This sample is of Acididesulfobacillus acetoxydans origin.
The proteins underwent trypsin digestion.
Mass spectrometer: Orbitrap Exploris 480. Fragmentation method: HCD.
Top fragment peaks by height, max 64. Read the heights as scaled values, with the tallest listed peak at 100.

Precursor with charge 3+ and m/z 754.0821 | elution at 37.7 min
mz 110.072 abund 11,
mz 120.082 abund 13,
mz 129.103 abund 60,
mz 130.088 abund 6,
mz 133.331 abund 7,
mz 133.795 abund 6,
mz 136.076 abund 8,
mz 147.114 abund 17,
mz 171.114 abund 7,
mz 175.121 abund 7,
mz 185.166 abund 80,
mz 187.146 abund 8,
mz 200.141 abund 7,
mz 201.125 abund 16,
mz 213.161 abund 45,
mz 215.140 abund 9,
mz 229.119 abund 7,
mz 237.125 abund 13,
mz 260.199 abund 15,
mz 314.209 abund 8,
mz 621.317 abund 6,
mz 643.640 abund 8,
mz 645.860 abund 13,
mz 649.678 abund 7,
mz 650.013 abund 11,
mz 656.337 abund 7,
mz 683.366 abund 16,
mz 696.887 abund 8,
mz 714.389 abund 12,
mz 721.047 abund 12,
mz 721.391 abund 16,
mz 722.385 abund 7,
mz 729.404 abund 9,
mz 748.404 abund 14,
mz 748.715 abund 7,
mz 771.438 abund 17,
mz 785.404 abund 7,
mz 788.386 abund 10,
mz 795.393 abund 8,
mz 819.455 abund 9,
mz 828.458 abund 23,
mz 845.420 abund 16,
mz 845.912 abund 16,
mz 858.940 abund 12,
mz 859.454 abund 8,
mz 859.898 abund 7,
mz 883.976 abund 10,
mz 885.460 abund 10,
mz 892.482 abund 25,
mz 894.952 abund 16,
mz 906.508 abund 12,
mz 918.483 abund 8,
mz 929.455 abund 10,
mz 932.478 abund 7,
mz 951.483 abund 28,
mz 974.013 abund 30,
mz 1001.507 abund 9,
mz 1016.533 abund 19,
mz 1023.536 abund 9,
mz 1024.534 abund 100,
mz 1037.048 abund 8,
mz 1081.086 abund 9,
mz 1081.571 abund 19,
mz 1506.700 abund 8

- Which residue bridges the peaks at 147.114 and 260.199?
  The interval measures 113.085 and matches leucine or isoleucine (L/I), residue mass 113.084.

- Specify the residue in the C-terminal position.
  K = lysine.

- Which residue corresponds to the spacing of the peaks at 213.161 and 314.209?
  Gap 101.048: threonine (T), residue mass 101.048.

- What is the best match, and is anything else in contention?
  VLTYQDLHREVSQFANVLK, 99%

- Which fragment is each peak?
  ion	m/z
immonium H	110.072
immonium F	120.082
y1-H2O	129.103
y1-NH3	130.088
immonium Y	136.076
y1	147.114
a2	185.166
LT-CO internal	187.146
DL-CO internal	201.125
b2	213.161
LT internal	215.140
DL internal	229.119
y2	260.199
b3	314.209
y11²⁺	645.860
y16³⁺	649.678
y16³⁺+i	650.013
y12²⁺	714.389
parent-NH3³⁺	748.404
b13²⁺	785.404
y14-H2O²⁺	819.455
y14²⁺	828.458
b14²⁺	858.940
y15-NH3²⁺	883.976
b15-H2O²⁺	885.460
y15²⁺	892.482
y8	906.508
b16²⁺	951.483
y16²⁺	974.013
y17²⁺	1024.534
y18²⁺	1081.086